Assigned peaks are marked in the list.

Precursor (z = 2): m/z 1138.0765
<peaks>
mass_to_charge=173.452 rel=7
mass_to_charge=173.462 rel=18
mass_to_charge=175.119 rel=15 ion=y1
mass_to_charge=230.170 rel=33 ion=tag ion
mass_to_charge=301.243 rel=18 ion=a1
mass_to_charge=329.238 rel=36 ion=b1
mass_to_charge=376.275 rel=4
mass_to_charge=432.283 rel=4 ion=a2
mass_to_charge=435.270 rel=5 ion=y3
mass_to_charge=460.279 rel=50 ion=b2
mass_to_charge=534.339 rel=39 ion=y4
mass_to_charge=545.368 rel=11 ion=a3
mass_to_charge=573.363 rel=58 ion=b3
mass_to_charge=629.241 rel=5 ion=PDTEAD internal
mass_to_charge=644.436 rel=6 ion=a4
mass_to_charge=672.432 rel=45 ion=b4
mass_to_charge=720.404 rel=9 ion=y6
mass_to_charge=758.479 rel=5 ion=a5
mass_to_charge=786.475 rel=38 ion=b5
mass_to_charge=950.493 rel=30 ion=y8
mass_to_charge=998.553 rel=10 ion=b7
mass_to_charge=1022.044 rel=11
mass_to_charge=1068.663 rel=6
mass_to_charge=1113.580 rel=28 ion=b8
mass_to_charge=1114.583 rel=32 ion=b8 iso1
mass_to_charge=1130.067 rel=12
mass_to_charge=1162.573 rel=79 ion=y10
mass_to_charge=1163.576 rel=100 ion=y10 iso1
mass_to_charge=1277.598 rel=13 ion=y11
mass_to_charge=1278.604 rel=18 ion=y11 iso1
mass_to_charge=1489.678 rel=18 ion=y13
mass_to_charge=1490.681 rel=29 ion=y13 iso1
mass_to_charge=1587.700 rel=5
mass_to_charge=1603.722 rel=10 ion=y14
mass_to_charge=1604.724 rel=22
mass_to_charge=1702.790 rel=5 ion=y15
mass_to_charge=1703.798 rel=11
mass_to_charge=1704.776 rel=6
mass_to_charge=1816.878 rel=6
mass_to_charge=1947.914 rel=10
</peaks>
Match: [+229.1629]-VMLVNPDDPDTEADVFLR
Conf.: high
Mods: a TMT 6/10/11-plex tag on the N-terminus | Monoisotopic mass: 2274.1405 Da | Mass error: -0.9 ppm | Intensity explained: 86% | Backbone bonds with an ion: 12 of 17 | Protein: Cilia- and flagella-associated protein 161 (CFAP161, Q6P656) | Neutral mass: 2274.138 Da

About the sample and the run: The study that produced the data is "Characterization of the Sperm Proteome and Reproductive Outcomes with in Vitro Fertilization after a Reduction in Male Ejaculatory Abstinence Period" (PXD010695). Sample origin: Homo sapiens. Recorded for this sample: material: sperm from semen; clinical group: normal. The proteins underwent trypsin digestion. The peptide ions were fragmented by HCD; the mass spectrometer was Orbitrap Fusion.